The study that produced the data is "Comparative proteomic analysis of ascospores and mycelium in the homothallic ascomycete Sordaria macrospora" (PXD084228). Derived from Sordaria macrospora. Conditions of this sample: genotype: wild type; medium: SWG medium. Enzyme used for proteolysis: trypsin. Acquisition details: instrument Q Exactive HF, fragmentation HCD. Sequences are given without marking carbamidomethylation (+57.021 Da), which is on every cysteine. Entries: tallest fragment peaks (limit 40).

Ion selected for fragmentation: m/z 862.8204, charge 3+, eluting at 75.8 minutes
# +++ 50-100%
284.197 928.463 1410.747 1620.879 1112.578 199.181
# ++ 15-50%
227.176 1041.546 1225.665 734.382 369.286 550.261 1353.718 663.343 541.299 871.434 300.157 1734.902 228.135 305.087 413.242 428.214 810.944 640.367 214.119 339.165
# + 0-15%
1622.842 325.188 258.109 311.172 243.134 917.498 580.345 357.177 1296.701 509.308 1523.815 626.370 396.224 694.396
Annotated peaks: y6 at 550.261 | y7 at 663.343 | y8 at 734.382 | y9 at 871.434 | y10 at 928.463 | y11 at 1041.546 | y12 at 1112.578 | y13 at 1225.665 | y14 at 1296.701 | y15 at 1353.718 | y16 at 1410.747 | y17 at 1523.815 | y18 at 1620.879 | y18++ at 810.944 | y19 at 1734.902 | y20++ at 917.498 | b2 at 227.176 | b3 at 284.197 | a2 at 199.181 | int(VN) at 214.119 | int(GAV) at 228.135 | int(LE) at 243.134 | int(EGA) at 258.109 | int(GLE) at 300.157 | int(VNP) at 311.172 | int(NPL) at 325.188 | int(GLEG) at 357.177 | int(PLGGA) at 396.224 | int(LGLE) at 413.242 | int(PLGGAI) at 509.308
Proposed peptide: ILGLEGAVVNPLGGAIALGHALGSSGSR, 99%
Elemental formula: C113H192N34O35
Theoretical neutral mass: 2585.4289 Da
Backbone bonds with an ion: 17 of 27
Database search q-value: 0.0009
Measured neutral mass: 2585.439 Da
Residues the ladder does not order: L4-V8, G23-R28